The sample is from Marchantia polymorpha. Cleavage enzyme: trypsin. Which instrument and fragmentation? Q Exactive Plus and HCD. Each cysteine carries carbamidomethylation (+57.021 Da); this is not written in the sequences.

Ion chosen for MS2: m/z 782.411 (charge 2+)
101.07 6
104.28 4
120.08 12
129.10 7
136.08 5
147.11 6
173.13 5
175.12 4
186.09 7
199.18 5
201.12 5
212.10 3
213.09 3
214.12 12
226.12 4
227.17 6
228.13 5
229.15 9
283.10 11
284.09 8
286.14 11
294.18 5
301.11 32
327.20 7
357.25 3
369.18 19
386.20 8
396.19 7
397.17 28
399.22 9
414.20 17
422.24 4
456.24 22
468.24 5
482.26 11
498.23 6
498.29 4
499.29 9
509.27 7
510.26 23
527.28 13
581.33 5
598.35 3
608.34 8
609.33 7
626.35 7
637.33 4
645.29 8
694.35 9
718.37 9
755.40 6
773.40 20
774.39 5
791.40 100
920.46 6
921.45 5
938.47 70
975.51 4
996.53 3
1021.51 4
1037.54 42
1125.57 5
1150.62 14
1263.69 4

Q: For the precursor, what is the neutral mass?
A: Mass (neutral) 1562.807 Da, computed as (m/z − 1.00728) × 2.

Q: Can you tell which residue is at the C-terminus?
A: K = lysine.

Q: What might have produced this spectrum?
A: QGDLLVFPGGGTQFK, probability 99%

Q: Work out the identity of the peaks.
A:
m/z 101.07: a1
m/z 120.08: imm F
m/z 129.10: y1-H2O
m/z 147.11: y1
m/z 186.09: b2
m/z 199.18: LL-CO internal
m/z 212.10: PGG internal
m/z 227.17: LL internal
m/z 283.10: b3-H2O
m/z 284.09: b3-NH3
m/z 286.14: GDL internal
m/z 294.18: y2
m/z 301.11: b3
m/z 386.20: a4
m/z 396.19: b4-H2O
m/z 397.17: b4-NH3
m/z 399.22: GDLL internal
m/z 414.20: b4
m/z 422.24: y3
m/z 498.23: PGGGTQ internal
m/z 499.29: a5
m/z 509.27: b5-H2O
m/z 510.26: b5-NH3
m/z 527.28: b5
m/z 598.35: a6
m/z 608.34: b6-H2O
m/z 609.33: b6-NH3
m/z 626.35: b6
m/z 637.33: y6
m/z 694.35: y7
m/z 755.40: b7-H2O
m/z 791.40: y8
m/z 920.46: y9-H2O
m/z 921.45: y9-NH3
m/z 938.47: y9
m/z 1037.54: y10
m/z 1150.62: y11
Probably co-isolated: VNIIEAQDLLPPDK, 2+, precursor 782.93. Ions: b2 214.12, b3 327.20, y4 456.24, b9 996.53, y10 1125.57